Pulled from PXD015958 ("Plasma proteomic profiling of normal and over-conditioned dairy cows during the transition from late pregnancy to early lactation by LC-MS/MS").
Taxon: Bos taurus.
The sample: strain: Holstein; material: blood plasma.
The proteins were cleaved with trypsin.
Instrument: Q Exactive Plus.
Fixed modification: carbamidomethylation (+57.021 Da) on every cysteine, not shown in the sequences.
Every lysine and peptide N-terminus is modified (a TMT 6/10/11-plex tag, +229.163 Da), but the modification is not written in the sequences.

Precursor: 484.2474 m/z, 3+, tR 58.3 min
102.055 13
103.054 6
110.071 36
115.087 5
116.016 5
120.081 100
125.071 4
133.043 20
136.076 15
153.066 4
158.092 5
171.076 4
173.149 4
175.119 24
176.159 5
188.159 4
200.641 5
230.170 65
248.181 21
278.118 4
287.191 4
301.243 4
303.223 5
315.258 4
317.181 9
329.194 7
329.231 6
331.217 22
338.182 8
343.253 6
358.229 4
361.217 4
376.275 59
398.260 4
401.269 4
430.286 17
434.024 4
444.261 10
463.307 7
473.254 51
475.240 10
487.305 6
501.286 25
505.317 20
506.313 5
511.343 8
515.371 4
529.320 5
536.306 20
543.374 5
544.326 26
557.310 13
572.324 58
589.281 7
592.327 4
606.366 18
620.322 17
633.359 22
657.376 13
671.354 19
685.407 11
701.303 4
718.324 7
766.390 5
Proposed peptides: {"AGDFLENHYR": "high, 99%"}
Modifications: only the fixed ones; Elemental formula: C62[13C]4H96N17[15N]O19; Monoisotopic mass: 1449.7204 Da; Share of listed intensity explained: 40%; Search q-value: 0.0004; Neutral mass: 1449.720 Da
Identified fragments:
102.055 13 imm. E
103.054 6 ?
110.071 36 imm. H
115.087 5 ?
116.016 5 ?
120.081 100 imm. F
125.071 4 ?
133.043 20 ?
136.076 15 imm. Y
153.066 4 ?
158.092 5 y1-NH3
171.076 4 ?
173.149 4 ?
175.119 24 y1
176.159 5 ?
188.159 4 ?
200.641 5 ?
230.170 65 whole tag
248.181 21 ?
278.118 4 ?
287.191 4 ?
301.243 4 ?
303.223 5 ?
315.258 4 ?
317.181 9 ?
329.194 7 ?
329.231 6 ?
331.217 22 ?
338.182 8 y2
343.253 6 ?
358.229 4 b2
361.217 4 ?
376.275 59 ?
398.260 4 ?
401.269 4 ?
430.286 17 ?
434.024 4 ?
444.261 10 ?
463.307 7 ?
473.254 51 b3
475.240 10 y3
487.305 6 ?
501.286 25 ?
505.317 20 ?
506.313 5 ?
511.343 8 ?
515.371 4 ?
529.320 5 ?
536.306 20 ?
543.374 5 ?
544.326 26 ?
557.310 13 ?
572.324 58 ?
589.281 7 y4
592.327 4 a4
606.366 18 ?
620.322 17 b4
633.359 22 ?
657.376 13 ?
671.354 19 ?
685.407 11 ?
701.303 4 y5-NH3
718.324 7 y5
766.390 5 ?